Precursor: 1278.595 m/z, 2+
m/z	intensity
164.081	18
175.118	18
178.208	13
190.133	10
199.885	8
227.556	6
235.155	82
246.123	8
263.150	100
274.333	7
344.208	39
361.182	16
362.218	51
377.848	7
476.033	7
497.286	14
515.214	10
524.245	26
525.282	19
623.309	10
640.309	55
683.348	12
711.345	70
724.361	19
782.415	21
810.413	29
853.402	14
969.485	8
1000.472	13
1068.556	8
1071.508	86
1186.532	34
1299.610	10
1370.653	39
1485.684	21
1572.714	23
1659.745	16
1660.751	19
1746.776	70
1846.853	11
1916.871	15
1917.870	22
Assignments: 175.118 -> y1, 361.182 -> y3, 524.245 -> y4, 623.309 -> y5, 724.361 -> y6, 853.402 -> y7, 1000.472 -> y8, 1299.610 -> y11, 1572.714 -> y14, 1659.745 -> y15, 1746.776 -> y16, 1916.871 -> y18, 164.081 -> b1, 263.150 -> b2, 362.218 -> b3, 525.282 -> b4, 640.309 -> b5, 711.345 -> b6, 810.413 -> b7, 1071.508 -> b10, 1186.532 -> b11, 1370.653 -> b13, 1485.684 -> b14, 344.208 -> b3-H2O, 235.155 -> a2, 497.286 -> a4, 683.348 -> a6, 782.415 -> a7, 1660.751 -> y15 M+1, 1917.870 -> y18 M+1
Best candidate: [Delta:H(2)C(2)]-HVVYDAVSSSDALDAFETVYGER, probability 90%
Intensity explained: 90%; Cleavages seen: 21 of 22; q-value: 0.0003; Protein: 4Fe-4S ferredoxin, iron-sulfur binding domain protein (Fjoh_1635, A5FJF2); Position in protein: 210-232; Residues the ladder does not order: G21-E22

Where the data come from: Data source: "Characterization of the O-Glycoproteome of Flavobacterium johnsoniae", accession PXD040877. Sample organism: Flavobacterium johnsoniae UW101. Enzyme: trypsin. Data acquired on Orbitrap Fusion Lumos.